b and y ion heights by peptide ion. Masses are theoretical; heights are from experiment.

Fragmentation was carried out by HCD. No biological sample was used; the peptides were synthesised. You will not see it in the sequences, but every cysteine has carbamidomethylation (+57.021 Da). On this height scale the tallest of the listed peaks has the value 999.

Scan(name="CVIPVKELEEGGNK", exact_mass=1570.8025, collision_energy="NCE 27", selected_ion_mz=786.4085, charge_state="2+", m_z=np.array([147.113,260.106,373.190,375.199,470.243,504.241,600.317,633.284,656.859,746.368,875.411,1003.505,1068.576,1102.574,1199.627,1311.661,1312.711]), ab=np.array([49,768,234,53,145,48,425,68,207,51,96,106,44,54,999,44,93]), label=["y1","b2","b3","y4","b4","y5","y11++","y6","y12++","y7","y8","y9","b9","y10","y11","b12","y12"])

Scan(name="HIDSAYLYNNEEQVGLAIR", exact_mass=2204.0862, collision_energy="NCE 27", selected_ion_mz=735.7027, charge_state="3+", m_z=np.array([175.119,251.150,288.203,359.240,400.701,472.324,482.232,524.246,529.346,596.275,628.414,660.796,687.310,725.318,756.473,800.394,838.881,885.515,963.457,1014.558,1077.500,1128.601,1191.543,1242.644]), ab=np.array([341,87,191,311,65,93,58,99,999,93,502,208,644,77,390,910,62,547,425,199,180,57,67,147]), label=["y1","b2","y2","y3","b7++","y4","b8++","b5","y5","b10++","y6","b11++","b6","b12++","y7","b7","b14++","y8","b8","y9","b9","y10","b10","y11"])

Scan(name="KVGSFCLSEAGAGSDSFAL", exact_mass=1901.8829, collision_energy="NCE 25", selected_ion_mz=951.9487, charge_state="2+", m_z=np.array([203.139,228.171,285.192,350.207,372.224,437.239,519.293,604.292,632.803,679.323,696.320,733.833,777.349,792.407,824.378,850.883,879.439,886.401,895.416,1008.482,1024.458,1079.519,1136.541,1207.578,1264.599,1351.631,1466.658]), ab=np.array([339,80,62,221,79,108,189,84,69,217,204,490,575,631,443,448,345,999,405,488,95,814,256,624,172,124,146]), label=["y2","b2","b3","y3","b4","y4","b5","b12++","b13++","b6","y7","b15++","b16++","b7","y9","b17++","b8","b18++","y10","b9","y11","b10","b11","b12","b13","b14","b15"])

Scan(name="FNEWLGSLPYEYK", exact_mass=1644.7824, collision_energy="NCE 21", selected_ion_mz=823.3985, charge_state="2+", m_z=np.array([147.113,262.119,310.176,391.161,439.219,535.282,577.241,602.282,628.322,690.325,692.843,699.335,747.346,749.864,812.419,834.378,899.451,947.462,956.472,1044.515,1069.556,1207.578,1255.636,1336.621,1384.678,1498.721,1499.684]), ab=np.array([37,242,127,382,46,8,243,21,20,348,46,497,55,25,139,46,145,100,999,4,402,7,195,20,93,5,15]), label=["y1","b2","y2","b3","y3","y9++","b4","y4","y10++","b5","y11++","y5","b6","y12++","y6","b7","y7","b8","y8","b9","y9","b10","y10","b11","y11","y12","b12"])

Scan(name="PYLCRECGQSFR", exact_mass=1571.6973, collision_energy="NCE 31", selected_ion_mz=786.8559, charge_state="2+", m_z=np.array([175.119,261.123,322.187,374.207,409.219,520.241,534.238,582.750,594.299,600.256,626.266,656.798,690.339,699.800,738.330,754.330,819.382,883.373,979.412,1036.434,1164.492,1251.525,1398.593]), ab=np.array([968,999,190,235,180,134,125,184,243,171,204,292,205,51,177,598,254,523,162,101,231,187,390]), label=["y1","b2","y2","b3","y3","y8++","b4","b9++","y5","y9++","b10++","y10++","b5","b11++","y11++","y6","b6","y7","b7","b8","b9","b10","b11"])

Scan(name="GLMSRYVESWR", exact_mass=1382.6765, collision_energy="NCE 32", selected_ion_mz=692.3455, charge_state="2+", m_z=np.array([171.113,175.119,302.153,361.198,389.185,448.230,498.257,541.773,545.286,577.273,607.293,663.835,676.341,708.350,807.418,839.405,936.461,995.506,1023.493,1082.538,1209.572]), ab=np.array([282,999,138,125,64,945,58,66,234,297,79,43,352,93,191,609,770,106,402,20,263]), label=["b2","y1","b3","y2","b4","y3","y7++","y8++","b5","y4","y9++","y10++","y5","b6","b7","y6","b8","y7","b9","y8","b10"])